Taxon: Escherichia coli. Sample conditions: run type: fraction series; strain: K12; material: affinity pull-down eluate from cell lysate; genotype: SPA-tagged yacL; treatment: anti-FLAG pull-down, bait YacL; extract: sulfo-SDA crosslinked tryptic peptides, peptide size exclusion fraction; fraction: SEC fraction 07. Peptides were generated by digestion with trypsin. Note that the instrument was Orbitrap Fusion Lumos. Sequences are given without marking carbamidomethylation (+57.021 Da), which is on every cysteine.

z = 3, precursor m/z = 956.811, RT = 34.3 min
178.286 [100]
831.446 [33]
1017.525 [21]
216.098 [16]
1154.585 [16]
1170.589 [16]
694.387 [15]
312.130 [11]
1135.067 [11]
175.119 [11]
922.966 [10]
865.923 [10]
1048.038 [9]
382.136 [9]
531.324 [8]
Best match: TNNSIASSHILALNYDHWHYSVVAR (prob. 90%)
Molecular formula: C128H190N38O38
Theoretical neutral mass: 2867.4103 Da
Matched intensity: 48%
Bonds covered: 8 of 24
Source protein: Nucleoside-specific channel-forming protein Tsx (tsx, P0A928)
Protein's organism: Escherichia coli
Order not fixed by the main ion series: T1-N2, N3-L11, A12-D16, S21-A24
Ions assigned:
ion	m/z
y1	175.119
b2	216.098
b3-H2O	312.130
y5	531.324
y6	694.387
y7	831.446
y14²⁺	865.923
y8	1017.525
y9	1154.585